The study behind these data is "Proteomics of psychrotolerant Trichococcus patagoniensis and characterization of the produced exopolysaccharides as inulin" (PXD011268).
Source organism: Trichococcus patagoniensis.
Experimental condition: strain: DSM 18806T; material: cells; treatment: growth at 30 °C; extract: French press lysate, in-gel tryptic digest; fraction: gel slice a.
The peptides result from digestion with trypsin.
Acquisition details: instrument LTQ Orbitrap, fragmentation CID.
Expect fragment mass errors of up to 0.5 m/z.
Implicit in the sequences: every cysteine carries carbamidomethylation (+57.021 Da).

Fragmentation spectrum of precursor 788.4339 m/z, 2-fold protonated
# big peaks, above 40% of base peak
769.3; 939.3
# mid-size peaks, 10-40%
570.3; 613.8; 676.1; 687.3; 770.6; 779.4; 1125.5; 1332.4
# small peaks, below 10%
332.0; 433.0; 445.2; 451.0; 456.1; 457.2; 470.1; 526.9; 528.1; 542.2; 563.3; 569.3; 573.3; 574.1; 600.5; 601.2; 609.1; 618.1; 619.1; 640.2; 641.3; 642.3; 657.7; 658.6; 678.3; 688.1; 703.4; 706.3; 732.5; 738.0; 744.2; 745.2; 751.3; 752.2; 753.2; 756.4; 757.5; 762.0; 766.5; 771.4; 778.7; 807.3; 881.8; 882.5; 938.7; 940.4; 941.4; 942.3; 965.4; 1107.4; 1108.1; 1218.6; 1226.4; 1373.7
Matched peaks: 332.0 (b3-H2O), 433.0 (b4-H2O), 445.2 (y4), 451.0 (b4), 563.3 (y10^2+), 573.3 (y5), 609.1 (a5), 613.8 (y11^2+), 619.1 (b5-H2O), 676.1 (b6-H2O), 687.3 (y12^2+), 751.3 (y7-H2O), 769.3 (y7), 779.4 (precursor-H2O^2+), 807.3 (b7), 939.3 (y9), 940.4 (y9 M+1), 1107.4 (y10-H2O), 1125.5 (y10), 1218.6 (b11), 1226.4 (y11), 1332.4 (b12), 1373.7 (y12)
Peptide call: TTFTWGIPVKSNPK
Certainty: 0.99
Chemical formula: C74H114N18O20; From protein: Methionine--tRNA ligase (metG, A0A2T5IPC9); Protein positions: 220-233; Species: Trichococcus patagoniensis